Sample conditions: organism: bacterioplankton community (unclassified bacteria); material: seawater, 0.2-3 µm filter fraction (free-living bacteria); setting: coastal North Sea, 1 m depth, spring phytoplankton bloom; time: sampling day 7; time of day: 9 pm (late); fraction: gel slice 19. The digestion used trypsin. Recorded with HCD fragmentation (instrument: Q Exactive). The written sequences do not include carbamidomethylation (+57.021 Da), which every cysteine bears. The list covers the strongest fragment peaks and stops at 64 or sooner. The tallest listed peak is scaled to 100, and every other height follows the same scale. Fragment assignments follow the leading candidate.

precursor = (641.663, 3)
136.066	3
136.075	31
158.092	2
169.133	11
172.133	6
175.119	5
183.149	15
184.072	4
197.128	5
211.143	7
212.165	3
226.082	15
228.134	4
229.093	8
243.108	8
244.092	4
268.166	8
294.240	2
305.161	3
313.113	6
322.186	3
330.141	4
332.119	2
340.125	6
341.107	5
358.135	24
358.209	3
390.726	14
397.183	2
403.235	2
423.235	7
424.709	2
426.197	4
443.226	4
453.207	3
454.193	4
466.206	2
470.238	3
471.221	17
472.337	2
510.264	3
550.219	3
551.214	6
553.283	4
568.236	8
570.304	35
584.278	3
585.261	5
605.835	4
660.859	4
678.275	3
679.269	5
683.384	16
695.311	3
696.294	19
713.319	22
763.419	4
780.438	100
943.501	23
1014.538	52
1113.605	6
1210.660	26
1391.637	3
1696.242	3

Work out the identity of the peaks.
mz,ion
175.119,y1 +R
322.186,y2 +F
423.235,y3 +T
570.304,y4 +F
683.384,y5 +I
780.438,y6 +P
390.726,y6++
943.501,y7 +Y
1014.538,y8 +A
1113.605,y9 +V
1210.660,y10 +P
605.835,y10++
244.092,b2 +[Acetyl]-SN
358.135,b3 +N
471.221,b4 +I
585.261,b5 +N
713.319,b6 +Q
158.092,y1-NH3
305.161,y2-NH3
763.419,y6-NH3
660.859,y11-H2O++
226.082,b2-H2O
340.125,b3-H2O
341.107,b3-NH3
453.207,b4-H2O
454.193,b4-NH3
568.236,b5-NH3
695.311,b6-H2O
696.294,b6-NH3
330.141,a3
443.226,a4
169.133,internal PV-CO
183.149,internal PI-CO
197.128,internal PV
211.143,internal PI
228.134,internal NI
229.093,internal NN
243.108,internal NQ
268.166,internal PVA
358.209,internal PIF
470.238,internal NINQ
136.075,imm(Y)

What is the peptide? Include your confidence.
[Acetyl]-SNNINQPVAYPIFTFR
Reliability: 0.99
Competing matches: none found

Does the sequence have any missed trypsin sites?
No.

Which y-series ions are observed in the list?
y1, y2, y3, y4, y5, y6, y7, y8, y9 and y10.

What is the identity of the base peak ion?
The annotation at m/z 780.438 is y6, which stands for the last 6 residues (PIFTFR), charge 1+.

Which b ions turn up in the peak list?
b2, b3, b4, b5 and b6.